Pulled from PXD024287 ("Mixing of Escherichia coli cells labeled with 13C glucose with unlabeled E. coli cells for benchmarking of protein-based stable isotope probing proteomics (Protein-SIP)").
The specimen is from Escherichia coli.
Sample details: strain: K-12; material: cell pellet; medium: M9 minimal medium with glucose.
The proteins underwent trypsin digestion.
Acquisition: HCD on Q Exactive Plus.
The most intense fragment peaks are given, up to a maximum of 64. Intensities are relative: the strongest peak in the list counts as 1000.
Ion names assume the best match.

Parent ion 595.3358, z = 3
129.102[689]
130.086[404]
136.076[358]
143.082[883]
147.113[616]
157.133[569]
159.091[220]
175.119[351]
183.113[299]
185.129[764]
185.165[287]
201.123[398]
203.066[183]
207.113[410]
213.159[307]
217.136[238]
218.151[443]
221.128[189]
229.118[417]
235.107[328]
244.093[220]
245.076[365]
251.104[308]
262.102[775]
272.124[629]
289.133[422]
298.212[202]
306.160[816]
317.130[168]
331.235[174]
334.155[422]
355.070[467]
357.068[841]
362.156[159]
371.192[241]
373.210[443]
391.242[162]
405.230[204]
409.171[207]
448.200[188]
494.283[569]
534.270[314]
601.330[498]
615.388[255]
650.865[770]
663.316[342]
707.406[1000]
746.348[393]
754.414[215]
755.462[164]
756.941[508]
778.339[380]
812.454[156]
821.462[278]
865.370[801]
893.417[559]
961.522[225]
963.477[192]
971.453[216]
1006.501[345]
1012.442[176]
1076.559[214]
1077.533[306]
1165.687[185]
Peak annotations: 129.102 -> y(1)-H2O; 130.086 -> y(1)-NH3; 143.082 -> b(2); 147.113 -> y(1); 201.123 -> y(2)-NH3; 218.151 -> y(2); 272.124 -> b(3); 298.212 -> int ILA; 331.235 -> y(3); 371.192 -> b(4); 494.283 -> y(9)(2+); 601.330 -> y(11)(2+); 615.388 -> y(6); 650.865 -> y(12)(2+); 707.406 -> y(13)(2+); 756.941 -> y(14)(2+); 812.454 -> y(15)-H2O(2+); 821.462 -> y(15)(2+)
Putative IDs:
1. AAEVLVVDTRN[Deamidated]GNILAK, probability 90%
Mods: deamidation on N11 | Formula: C77H134N22O26 | Calculated mass: 1782.9840 Da | Intensity explained: 35% | Bond coverage: 10 of 16 | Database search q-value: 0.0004 | Protein match: Uncharacterized protein YncE (yncE, Q8X9X2) | Protein positions: 252-268 | Species: Escherichia coli | Order not shown by the fragments: V7-D8, T9-N11, G12-I14